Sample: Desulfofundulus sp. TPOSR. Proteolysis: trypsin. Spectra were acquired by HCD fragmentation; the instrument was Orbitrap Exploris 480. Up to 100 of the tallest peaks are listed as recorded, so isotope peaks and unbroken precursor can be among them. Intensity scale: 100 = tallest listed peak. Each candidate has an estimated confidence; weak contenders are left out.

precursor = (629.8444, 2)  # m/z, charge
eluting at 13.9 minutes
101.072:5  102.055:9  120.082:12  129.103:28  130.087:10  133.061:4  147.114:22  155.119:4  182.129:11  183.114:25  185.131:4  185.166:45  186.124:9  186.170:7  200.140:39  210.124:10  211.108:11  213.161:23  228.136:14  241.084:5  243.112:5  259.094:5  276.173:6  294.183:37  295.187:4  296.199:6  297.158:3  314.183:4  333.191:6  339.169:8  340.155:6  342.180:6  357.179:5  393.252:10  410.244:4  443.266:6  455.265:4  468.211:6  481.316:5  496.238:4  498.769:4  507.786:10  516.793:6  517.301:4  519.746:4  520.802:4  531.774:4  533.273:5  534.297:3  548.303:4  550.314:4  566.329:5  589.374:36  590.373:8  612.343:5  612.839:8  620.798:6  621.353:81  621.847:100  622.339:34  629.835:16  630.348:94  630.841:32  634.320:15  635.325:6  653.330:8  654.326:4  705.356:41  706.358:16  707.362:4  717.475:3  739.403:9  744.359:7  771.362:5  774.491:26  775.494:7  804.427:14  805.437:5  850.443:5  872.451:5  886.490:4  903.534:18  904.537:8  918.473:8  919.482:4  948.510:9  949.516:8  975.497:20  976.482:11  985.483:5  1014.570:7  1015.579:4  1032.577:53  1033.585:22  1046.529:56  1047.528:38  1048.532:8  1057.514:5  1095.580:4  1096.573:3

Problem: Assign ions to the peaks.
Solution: 102.055 (Imm-E); 185.166 (a2); 186.170 (a2 iso1); 213.161 (b2); 243.112 (AGN internal); 276.173 (y2); 333.191 (y3); 342.180 (AGNV internal); 455.265 (b5); 533.273 (y5); 634.320 (y6); 635.325 (y6 iso1); 705.356 (y7); 706.358 (y7 iso1); 707.362 (y7 iso2); 804.427 (y8); 805.437 (y8 iso1); 918.473 (y9); 919.482 (y9 iso1); 975.497 (y10); 1046.529 (y11); 1047.528 (y11 iso1); 1048.532 (y11 iso2)

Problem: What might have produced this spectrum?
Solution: VIAGNVATAEGTR
Certainty: 99%